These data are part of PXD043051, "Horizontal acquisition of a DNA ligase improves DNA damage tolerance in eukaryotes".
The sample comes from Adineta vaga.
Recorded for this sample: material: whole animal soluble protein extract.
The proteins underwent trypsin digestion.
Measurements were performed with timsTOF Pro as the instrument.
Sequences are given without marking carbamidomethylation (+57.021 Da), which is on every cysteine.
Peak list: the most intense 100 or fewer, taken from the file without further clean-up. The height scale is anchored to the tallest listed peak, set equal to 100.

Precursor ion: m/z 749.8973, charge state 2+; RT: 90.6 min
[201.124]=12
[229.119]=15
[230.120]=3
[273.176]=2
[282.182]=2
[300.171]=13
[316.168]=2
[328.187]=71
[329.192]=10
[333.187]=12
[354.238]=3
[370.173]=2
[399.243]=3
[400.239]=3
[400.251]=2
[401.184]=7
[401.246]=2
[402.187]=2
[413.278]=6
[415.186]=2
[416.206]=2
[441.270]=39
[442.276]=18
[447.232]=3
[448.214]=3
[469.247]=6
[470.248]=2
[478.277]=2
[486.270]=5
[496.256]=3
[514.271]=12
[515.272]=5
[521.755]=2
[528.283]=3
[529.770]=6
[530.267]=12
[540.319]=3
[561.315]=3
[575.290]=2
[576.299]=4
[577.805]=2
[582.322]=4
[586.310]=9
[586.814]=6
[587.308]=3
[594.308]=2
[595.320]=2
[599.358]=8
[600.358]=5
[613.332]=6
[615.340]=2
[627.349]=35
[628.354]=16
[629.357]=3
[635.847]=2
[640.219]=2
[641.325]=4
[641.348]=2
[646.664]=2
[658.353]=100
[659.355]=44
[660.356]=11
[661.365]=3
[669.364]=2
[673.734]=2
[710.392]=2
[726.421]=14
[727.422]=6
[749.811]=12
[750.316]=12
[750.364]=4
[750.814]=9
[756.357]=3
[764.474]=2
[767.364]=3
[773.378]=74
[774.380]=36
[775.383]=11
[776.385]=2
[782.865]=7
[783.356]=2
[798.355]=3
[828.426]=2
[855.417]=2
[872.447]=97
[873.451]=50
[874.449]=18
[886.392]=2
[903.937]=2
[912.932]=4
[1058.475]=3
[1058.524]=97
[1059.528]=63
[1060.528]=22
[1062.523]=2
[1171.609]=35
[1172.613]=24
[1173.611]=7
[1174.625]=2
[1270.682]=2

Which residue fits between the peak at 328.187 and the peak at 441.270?
The spacing of 113.083 matches leucine or isoleucine (L/I), whose residue mass is 113.084.

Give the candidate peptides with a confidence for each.
DLVIWVDPLDGTR
Estimated probability: 99%

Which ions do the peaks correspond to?
y3 = 333.187, y4 = 448.214, y6 = 658.353, y7 = 773.378, y8 = 872.447, y9 = 1058.524, y9^2 = 529.770, y10 = 1171.609, y10^2 = 586.310, y11 = 1270.682, y11^2 = 635.847, b2 = 229.119, b3 = 328.187, b4 = 441.270, b5 = 627.349, b6 = 726.421, y6-NH3 = 641.325, y7-NH3 = 756.357, y8-NH3 = 855.417, a2 = 201.124, a4 = 413.278, a5 = 599.358, IW internal = 300.171, WVD internal = 401.184, b2 iso1 = 230.120, b3 iso1 = 329.192, WVD internal iso1 = 402.187, b4 iso1 = 442.276, y10^2 iso1 = 586.814, a5 iso1 = 600.358, b5 iso1 = 628.354, b5 iso2 = 629.357, y6 iso1 = 659.355, y6 iso2 = 660.356, y6 iso3 = 661.365, b6 iso1 = 727.422, y7 iso1 = 774.380, y7 iso2 = 775.383, y7 iso3 = 776.385, y8 iso1 = 873.451, y8 iso2 = 874.449, y9 iso1 = 1059.528, y9 iso2 = 1060.528, y10 iso1 = 1172.613, y10 iso2 = 1173.611

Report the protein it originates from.
3'(2'),5'-bisphosphate nucleotidase 1 (XAT740_LOCUS50019, A0A816CBU0, Adineta ricciae), residues 443 to 455 (shared; other genes: 1).